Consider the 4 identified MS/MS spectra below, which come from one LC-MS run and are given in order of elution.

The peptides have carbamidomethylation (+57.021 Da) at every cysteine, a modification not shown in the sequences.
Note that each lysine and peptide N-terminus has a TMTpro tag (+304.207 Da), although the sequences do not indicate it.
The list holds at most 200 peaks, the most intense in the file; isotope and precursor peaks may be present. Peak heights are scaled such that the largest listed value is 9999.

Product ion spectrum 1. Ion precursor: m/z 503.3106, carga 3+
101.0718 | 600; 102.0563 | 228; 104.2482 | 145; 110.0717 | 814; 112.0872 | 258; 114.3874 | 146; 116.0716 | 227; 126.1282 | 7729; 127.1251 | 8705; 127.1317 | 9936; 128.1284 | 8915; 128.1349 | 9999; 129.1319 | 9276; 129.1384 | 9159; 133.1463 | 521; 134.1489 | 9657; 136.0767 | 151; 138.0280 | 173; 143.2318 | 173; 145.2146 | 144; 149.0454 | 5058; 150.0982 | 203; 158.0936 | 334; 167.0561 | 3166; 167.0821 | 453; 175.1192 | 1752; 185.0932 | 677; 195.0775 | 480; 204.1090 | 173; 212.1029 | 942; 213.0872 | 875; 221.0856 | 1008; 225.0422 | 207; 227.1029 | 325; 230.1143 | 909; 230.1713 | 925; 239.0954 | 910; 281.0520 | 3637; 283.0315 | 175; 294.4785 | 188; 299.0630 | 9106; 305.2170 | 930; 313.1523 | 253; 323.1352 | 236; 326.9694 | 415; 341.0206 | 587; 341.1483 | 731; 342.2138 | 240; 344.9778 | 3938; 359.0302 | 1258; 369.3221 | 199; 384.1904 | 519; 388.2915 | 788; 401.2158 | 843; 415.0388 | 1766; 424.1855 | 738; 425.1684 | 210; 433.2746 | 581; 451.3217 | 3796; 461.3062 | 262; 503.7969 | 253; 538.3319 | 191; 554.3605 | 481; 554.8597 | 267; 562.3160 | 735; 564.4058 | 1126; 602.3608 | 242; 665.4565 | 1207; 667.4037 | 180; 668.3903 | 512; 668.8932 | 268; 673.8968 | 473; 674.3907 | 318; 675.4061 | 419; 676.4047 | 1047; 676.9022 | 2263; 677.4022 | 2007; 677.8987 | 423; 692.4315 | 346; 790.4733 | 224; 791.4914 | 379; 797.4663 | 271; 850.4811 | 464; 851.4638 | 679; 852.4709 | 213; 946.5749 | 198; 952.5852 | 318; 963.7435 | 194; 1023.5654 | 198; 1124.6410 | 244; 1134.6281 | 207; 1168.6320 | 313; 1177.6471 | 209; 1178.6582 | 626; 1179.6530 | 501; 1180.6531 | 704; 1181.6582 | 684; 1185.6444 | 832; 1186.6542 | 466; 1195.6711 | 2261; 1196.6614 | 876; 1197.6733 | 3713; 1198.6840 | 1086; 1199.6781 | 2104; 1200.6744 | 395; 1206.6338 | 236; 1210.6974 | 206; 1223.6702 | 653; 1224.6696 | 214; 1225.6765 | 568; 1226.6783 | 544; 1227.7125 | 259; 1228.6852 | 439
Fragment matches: 175.12 y(1) +R, 401.22 y(3) +PE, 538.33 y(6) 2+ +ELK, 433.27 b(1) +Q, 562.32 b(2) +E, 675.41 b(3) +L, 554.36 b(4) 2+ +K, 667.40 b(6) 2+ +PE, 158.09 y(1)-NH3, 384.19 y(3)-NH3, 101.07 imm. Q, 102.06 imm. E, 112.09 imm. R-NH3, 305.22 intact tag, 126.13 reporter ion, 127.13 reporter ion, 127.13 reporter ion, 128.13 reporter ion, 128.13 reporter ion, 129.13 reporter ion, 129.14 reporter ion, 133.15 reporter ion, 134.15 reporter ion, 554.86 b(4) 2+ isotope
Best candidate: QELKPER - 90%
Theoretical neutral mass: 1506.9015 Da; Precursor error: +5.6 ppm; Bonds covered: 5 of 6; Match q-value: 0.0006

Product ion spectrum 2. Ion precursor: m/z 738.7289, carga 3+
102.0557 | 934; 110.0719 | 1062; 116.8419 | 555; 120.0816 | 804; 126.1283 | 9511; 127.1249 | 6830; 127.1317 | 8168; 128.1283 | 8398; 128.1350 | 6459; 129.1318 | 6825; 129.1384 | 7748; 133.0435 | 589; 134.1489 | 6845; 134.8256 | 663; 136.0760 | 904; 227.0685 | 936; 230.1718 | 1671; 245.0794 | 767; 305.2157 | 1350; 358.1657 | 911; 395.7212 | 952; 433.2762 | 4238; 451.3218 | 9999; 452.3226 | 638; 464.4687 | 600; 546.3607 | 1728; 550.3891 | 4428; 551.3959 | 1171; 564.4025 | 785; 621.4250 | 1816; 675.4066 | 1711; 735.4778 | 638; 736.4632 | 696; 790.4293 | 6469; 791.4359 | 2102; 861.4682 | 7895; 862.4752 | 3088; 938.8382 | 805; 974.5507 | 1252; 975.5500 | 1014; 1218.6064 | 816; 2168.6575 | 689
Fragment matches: 451.32 y(1) +K, 550.39 y(2) +V, 621.43 y(3) +A, 735.48 y(4) +N, 433.28 b(1) +Q, 546.36 b(2) +L, 675.41 b(3) +E, 790.43 b(4) +D, 861.47 b(5) +A, 974.55 b(6) +I, 1218.61 b(8) +ED, 227.07 internal-ED-H2O, 245.08 internal-ED, 102.06 imm. E, 133.04 imm. C(cam), 305.22 intact tag, 126.13 reporter ion, 127.12 reporter ion, 127.13 reporter ion, 128.13 reporter ion, 128.14 reporter ion, 129.13 reporter ion, 129.14 reporter ion, 134.15 reporter ion, 452.32 y(1) isotope, 551.40 y(2) isotope, 791.44 b(4) isotope, 862.48 b(5) isotope, 975.55 b(6) isotope
Best candidate: QLEDAIEDCTNAVK - 99%
Theoretical neutral mass: 2213.1495 Da; Precursor error: +6.9 ppm; Bonds covered: 11 of 13; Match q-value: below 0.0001

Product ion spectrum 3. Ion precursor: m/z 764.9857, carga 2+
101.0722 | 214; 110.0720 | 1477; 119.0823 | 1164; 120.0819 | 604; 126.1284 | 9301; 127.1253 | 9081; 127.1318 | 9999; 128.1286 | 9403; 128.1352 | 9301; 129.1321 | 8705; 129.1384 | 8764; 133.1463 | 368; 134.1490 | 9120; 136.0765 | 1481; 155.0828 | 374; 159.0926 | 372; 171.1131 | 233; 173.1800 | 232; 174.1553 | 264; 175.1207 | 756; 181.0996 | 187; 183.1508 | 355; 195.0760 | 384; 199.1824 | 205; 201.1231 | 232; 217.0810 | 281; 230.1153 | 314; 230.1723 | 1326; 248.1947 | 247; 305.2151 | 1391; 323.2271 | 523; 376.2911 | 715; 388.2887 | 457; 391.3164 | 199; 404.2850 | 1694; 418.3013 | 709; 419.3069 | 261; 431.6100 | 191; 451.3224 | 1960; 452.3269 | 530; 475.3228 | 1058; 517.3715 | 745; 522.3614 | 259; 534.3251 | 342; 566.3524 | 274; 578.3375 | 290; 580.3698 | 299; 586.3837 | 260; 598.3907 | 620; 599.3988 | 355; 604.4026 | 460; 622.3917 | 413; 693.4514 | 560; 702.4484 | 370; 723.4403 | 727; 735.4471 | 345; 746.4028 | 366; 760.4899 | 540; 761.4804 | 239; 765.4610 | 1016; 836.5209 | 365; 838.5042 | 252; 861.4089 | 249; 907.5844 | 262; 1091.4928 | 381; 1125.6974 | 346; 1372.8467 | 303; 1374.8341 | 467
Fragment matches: 451.32 y(1) +K, 580.37 y(2) +E, 693.45 y(3) +L, 907.58 y(5) +TL, 1125.70 y(7) +AF, 404.29 b(1) +V, 475.32 b(2) +A, 622.39 b(3) +F, 723.44 b(4) +T, 836.52 b(5) +L, 376.29 a(1), 120.08 imm. F, 305.22 intact tag, 126.13 reporter ion, 127.13 reporter ion, 127.13 reporter ion, 128.13 reporter ion, 128.14 reporter ion, 129.13 reporter ion, 129.14 reporter ion, 133.15 reporter ion, 134.15 reporter ion, 452.33 y(1) isotope
Best candidate: VAFTLLEK - 99%
Theoretical neutral mass: 1527.9522 Da; Precursor error: +3.1 ppm; Bonds covered: 7 of 7; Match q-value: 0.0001

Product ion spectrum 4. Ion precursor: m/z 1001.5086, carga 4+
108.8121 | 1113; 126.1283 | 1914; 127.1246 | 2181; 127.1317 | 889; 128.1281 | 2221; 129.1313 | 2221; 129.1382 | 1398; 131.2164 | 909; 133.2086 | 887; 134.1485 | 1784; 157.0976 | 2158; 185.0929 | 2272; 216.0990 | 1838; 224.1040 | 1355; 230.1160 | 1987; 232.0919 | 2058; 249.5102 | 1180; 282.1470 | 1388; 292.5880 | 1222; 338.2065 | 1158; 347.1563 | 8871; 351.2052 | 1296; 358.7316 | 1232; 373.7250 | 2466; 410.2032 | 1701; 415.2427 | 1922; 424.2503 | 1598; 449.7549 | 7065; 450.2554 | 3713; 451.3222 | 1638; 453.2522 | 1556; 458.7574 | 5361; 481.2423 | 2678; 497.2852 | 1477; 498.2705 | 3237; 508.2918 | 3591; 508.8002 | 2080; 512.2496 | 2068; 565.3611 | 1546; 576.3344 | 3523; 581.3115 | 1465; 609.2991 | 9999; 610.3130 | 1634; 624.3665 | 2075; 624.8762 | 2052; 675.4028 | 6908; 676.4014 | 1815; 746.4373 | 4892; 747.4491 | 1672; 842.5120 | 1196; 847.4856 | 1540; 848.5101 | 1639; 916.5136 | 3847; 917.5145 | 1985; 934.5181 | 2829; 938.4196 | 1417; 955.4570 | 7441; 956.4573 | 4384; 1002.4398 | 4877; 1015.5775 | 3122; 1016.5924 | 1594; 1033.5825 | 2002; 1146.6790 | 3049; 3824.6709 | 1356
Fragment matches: 347.16 y(4), 955.46 y(10), 576.33 b(3) +AEA, 675.40 b(4) +V, 746.44 b(5) +A, 847.49 b(6) +T, 934.52 b(7) +S, 1033.58 b(8) +V, 1146.68 b(9) +L, 232.09 y(3)-H2O, 938.42 y(10)-NH3, 916.51 b(7)-H2O, 1015.58 b(8)-H2O, 282.15 internal-PPS, 410.20 internal-PPSQ, 481.24 internal-PPSQA, 512.25 internal-PSQAQ, 609.30 internal-PPSQAQ, 126.13 reporter ion, 127.12 reporter ion, 127.13 reporter ion, 128.13 reporter ion, 129.13 reporter ion, 129.14 reporter ion, 134.15 reporter ion, 676.40 b(4) isotope, 917.51 b(7)-H2O isotope, 956.46 y(10) isotope
Best candidate: AEAVATSVLTQMADQSTEPALSQIVMAPPSQAQPSGS - 90%
Theoretical neutral mass: 4001.9887 Da; Precursor error: +4.2 ppm; Bonds covered: 9 of 36; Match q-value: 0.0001

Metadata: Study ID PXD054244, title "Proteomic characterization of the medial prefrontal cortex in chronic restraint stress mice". organism=Mus musculus. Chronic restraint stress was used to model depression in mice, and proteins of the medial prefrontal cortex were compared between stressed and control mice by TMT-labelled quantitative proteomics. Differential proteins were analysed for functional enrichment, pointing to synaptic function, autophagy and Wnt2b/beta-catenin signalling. Sample details: material: medial prefrontal cortex. enzyme=trypsin. Mass spectrometer: Orbitrap Fusion Lumos.